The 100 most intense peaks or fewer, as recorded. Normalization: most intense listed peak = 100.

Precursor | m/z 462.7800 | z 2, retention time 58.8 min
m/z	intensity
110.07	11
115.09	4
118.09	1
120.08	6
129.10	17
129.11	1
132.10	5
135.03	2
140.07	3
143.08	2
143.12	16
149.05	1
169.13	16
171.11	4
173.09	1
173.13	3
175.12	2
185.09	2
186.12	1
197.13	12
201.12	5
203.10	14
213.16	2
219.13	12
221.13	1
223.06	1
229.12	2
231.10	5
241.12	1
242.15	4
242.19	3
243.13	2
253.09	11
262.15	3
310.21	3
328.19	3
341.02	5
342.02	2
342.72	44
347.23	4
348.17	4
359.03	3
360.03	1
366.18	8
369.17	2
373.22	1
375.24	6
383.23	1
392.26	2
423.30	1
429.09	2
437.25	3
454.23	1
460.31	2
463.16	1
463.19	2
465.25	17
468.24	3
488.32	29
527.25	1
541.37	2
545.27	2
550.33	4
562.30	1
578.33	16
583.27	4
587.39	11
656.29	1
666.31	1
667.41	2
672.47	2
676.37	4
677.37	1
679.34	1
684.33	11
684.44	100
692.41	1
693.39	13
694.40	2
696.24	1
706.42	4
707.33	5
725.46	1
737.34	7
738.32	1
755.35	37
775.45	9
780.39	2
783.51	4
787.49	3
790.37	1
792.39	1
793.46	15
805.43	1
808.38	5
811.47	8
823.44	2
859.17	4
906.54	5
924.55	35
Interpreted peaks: 110.07 imm. H, 132.10 y1, 201.12 y2-H2O, 219.13 y2, 253.09 b2, 347.23 y3, 348.17 b3-H2O, 366.18 b3, 437.25 a4, 460.31 y4, 465.25 b4, 541.37 y5-H2O, 550.33 a5, 578.33 b5, 672.47 y6, 706.42 b6, 775.45 b7-H2O, 787.49 y7, 793.46 b7, 924.55 parent
Leading candidate: HDLVIKSL
Confidence: almost certain
Formula: C42H73N11O12
Protein's organism: Homo sapiens
Probably co-isolated: AAVPVIISR (2+), giving 143.08 b2, 175.12 y1, 242.15 b3, 262.15 y2, 375.24 y3, 488.32 y4, 587.39 y5, 684.44 y6, 783.51 y7

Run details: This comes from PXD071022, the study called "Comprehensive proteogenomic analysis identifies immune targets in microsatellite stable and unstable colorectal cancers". In terms of species, the sample is from Homo sapiens. Conditions of this sample: material: primary tumor tissue (colon); clinical group: colorectal adenocarcinoma; extract: HLA class I peptides (W6/32 immunoprecipitation). The peptides were measured without protease digestion. Acquired on Orbitrap Ascend.